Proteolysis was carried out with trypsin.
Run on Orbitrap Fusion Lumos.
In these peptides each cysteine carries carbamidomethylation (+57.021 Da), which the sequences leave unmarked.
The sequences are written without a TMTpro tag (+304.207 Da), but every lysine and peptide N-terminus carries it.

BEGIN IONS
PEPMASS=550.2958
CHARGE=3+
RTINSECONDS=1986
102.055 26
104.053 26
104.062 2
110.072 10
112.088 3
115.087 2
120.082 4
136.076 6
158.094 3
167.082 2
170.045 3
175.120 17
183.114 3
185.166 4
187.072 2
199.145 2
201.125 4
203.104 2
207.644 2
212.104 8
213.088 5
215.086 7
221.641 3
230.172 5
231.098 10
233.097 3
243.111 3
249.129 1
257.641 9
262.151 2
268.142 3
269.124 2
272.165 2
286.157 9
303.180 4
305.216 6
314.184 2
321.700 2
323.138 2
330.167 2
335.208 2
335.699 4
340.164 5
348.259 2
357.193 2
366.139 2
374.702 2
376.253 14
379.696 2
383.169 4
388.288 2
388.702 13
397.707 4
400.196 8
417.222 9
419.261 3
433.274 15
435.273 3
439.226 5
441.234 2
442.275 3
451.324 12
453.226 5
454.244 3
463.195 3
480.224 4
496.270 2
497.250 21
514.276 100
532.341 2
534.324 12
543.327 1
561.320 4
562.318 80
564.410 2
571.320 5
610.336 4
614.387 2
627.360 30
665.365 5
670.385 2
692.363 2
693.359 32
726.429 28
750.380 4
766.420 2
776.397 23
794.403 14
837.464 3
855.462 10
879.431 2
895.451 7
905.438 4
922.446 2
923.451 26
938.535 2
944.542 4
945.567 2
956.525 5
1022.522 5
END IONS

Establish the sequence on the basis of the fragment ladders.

The precursor, m/z 550.2958 with charge state 3+, has neutral mass 1647.866 Da.

For the y series, read from the C-terminus and start from water plus a proton (19.018):
y1 175.120: +156.102 = R
y2 303.180: +128.060 = Q
y3 417.222: +114.042 = N
y4 514.276: +97.054 = P
y5 627.360: +113.084 = L/I
y6 726.429: +99.069 = V
y8 956.525: +230.096 = possibly E + T, or M + V
What remains between the final y ion and the whole peptide (MH+)? 692.35 = a gap of unknown composition

b series, read from the N-terminus, starting from a proton (1.007):
b1 376.253: +375.246 = A with the terminal +304.21
b2 433.274: +57.021 = G
b3 562.318: +129.044 = E
b4 693.359: +131.041 = M
b5 794.403: +101.044 = T
b6 923.451: +129.048 = E
b7 1022.522: +99.071 = V

Matched peptide: AGEMTEVLPNQR. Calculated mass: 1647.857 Da. The steps do not tell L from I, so the letters chosen there are not shown by the ladders.

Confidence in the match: 99%
Assigned peaks:
mz,ion
175.120,y1
303.180,y2
417.222,y3
514.276,y4
257.641,y4^2+
627.360,y5
314.184,y5^2+
726.429,y6
956.525,y8
376.253,b1
433.274,b2
562.318,b3
693.359,b4
794.403,b5
923.451,b6
1022.522,b7
158.094,y1-17
400.196,y3-17
497.250,y4-17
249.129,y4-17^2+
610.336,y5-17
837.464,y7-18
776.397,b5-18
905.438,b6-18
348.259,a1
534.324,a3
665.365,a4
895.451,a6
187.072,int. GE
203.104,int. TE-28
212.104,int. PN
213.088,int. TE-18
215.086,int. MT-18
231.098,int. TE
233.097,int. MT
243.111,int. NQ
330.167,int. TEV
340.164,int. PNQ
102.055,Imm-E
104.053,Imm-M
112.088,Imm-R-17
305.216,cleaved tag